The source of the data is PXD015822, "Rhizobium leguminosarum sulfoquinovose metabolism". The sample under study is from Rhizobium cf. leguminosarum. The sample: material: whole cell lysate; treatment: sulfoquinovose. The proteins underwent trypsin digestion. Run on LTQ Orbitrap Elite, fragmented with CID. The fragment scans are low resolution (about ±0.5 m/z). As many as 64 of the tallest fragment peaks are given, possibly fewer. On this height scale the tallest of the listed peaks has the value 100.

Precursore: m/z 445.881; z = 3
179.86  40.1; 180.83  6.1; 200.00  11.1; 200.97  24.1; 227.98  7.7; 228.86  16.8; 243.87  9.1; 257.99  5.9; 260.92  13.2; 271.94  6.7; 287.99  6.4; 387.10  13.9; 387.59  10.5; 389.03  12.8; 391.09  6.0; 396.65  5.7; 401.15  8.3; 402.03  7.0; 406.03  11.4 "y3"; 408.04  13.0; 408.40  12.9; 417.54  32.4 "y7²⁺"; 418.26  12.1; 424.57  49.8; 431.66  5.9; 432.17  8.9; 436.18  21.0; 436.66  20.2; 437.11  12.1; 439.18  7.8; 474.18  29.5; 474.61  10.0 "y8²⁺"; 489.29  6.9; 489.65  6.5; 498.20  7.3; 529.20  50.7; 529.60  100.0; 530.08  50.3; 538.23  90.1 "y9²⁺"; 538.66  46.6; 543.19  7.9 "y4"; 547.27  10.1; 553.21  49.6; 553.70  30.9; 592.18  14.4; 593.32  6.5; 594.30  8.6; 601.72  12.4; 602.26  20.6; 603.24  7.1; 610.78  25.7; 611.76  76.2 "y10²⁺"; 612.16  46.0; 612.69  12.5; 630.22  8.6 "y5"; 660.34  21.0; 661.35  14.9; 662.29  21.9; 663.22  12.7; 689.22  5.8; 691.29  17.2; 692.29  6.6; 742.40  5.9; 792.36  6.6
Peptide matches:
  IM(+15.99)QLGFSHAC(+57.02)R, probability 0.99
Calculated mass: 1334.6224 Da
Cleavages seen: 7 of 10